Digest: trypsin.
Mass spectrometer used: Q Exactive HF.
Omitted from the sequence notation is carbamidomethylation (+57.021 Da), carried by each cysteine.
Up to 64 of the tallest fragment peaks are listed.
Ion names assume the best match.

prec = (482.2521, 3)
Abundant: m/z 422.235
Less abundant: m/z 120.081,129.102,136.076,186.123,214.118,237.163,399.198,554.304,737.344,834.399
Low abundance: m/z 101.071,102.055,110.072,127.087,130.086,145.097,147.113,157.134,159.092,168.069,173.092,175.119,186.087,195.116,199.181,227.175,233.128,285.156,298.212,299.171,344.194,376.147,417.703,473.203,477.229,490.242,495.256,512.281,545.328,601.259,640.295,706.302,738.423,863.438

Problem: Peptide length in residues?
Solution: 13 amino acid residues.

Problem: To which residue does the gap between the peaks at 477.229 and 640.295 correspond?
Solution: The gap comes to 163.066. The residue that fits is tyrosine (Y), residue mass 163.063.

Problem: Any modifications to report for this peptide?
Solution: Negative.

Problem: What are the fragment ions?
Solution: 147.113 y1, 477.229 y4, 640.295 y5, 737.344 y6, 834.399 y7, 417.703 y7²⁺, 214.118 b2, 285.156 b3, 399.198 b4, 512.281 b5, 129.102 y1-H2O, 130.086 y1-NH3, 344.194 y3-H2O, 173.092 y3-NH3²⁺, 495.256 b5-NH3, 186.123 a2, 299.171 internal-ANI, 376.147 internal-PYD, 473.203 internal-PPYD, 601.259 internal-PPYDQ, 101.071 imm. Q, 136.076 imm. Y

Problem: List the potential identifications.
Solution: {"NVANIVPPYDQSK": 0.99}

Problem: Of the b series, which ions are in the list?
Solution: b2, b3, b4 and b5.

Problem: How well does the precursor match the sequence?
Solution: Calc. m/z 482.2525, error -0.9 ppm.

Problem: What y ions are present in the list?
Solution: y1, y4, y5, y6 and y7.